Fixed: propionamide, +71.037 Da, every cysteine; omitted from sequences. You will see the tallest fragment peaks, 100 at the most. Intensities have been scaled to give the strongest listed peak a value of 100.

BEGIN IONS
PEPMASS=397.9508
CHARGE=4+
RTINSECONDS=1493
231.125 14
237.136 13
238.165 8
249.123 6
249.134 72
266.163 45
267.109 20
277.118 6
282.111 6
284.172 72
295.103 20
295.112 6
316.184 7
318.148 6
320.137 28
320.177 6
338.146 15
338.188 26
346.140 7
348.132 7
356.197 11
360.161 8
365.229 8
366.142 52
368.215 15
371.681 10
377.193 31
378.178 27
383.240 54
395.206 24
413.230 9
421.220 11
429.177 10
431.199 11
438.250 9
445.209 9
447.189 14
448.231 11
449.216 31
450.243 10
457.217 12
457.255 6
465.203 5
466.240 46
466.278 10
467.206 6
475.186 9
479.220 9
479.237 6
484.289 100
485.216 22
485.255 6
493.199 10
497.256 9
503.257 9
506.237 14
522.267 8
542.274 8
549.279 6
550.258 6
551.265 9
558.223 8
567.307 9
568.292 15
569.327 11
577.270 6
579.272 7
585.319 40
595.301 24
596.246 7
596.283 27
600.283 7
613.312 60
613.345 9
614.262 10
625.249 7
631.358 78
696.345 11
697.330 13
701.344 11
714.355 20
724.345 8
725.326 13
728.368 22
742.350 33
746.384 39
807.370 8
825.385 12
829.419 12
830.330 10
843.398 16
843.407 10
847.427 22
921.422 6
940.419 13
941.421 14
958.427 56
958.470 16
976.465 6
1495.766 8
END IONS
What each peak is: 284.172 = y2 +HK, 383.240 = y3 +V, 484.289 = y4 +T, 631.358 = y5 +F, 316.184 = y5^2, 746.384 = y6 +D, 847.427 = y7 +T, 976.465 = y8 +E, 266.163 = b2 +KH, 395.206 = b3 +E, 466.240 = b4 +A, 613.312 = b5 +F, 742.350 = b6 +E, 371.681 = b6^2, 843.398 = b7 +T, 958.427 = b8 +D, 365.229 = y3-H2O, 466.278 = y4-H2O, 613.345 = y5-H2O, 728.368 = y6-H2O, 829.419 = y7-H2O, 958.470 = y8-H2O, 249.134 = b2-NH3, 377.193 = b3-H2O, 378.178 = b3-NH3, 448.231 = b4-H2O, 449.216 = b4-NH3, 595.301 = b5-H2O, 596.283 = b5-NH3, 724.345 = b6-H2O, 725.326 = b6-NH3, 825.385 = b7-H2O, 940.419 = b8-H2O, 238.165 = a2, 585.319 = a5, 714.355 = a6, 237.136 = int(VH), 249.123 = int(FT), 267.109 = int(HE), 277.118 = int(FE), 320.137 = int(HEA-H2O), 338.146 = int(HEA), 485.216 = int(HEAF), 485.255 = int(FTVH), 941.421 = b8-H2O 13C
First choice: KHEAFETDFTVHK (very strong, 99%)
Theoretical neutral mass: 1587.7682 Da
Error: +3.7 ppm
Intensity explained: 68%
Backbone bonds with an ion: 10 of 12
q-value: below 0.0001
Protein match: Spectrin alpha chain, non-erythrocytic 1 (SPTAN1, Q13813)
Residues: 1911-1923
Measured neutral mass: 1587.774 Da
Residues the ladder does not order: K1-H2, H12-K13

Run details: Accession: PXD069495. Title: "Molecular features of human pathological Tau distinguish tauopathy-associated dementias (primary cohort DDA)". The origin of the sample is Homo sapiens. The sample: material: cerebral cortex; clinical group: chronic traumatic encephalopathy; extract: sarkosyl-insoluble fraction. The protease here was trypsin. The data come from timsTOF Pro.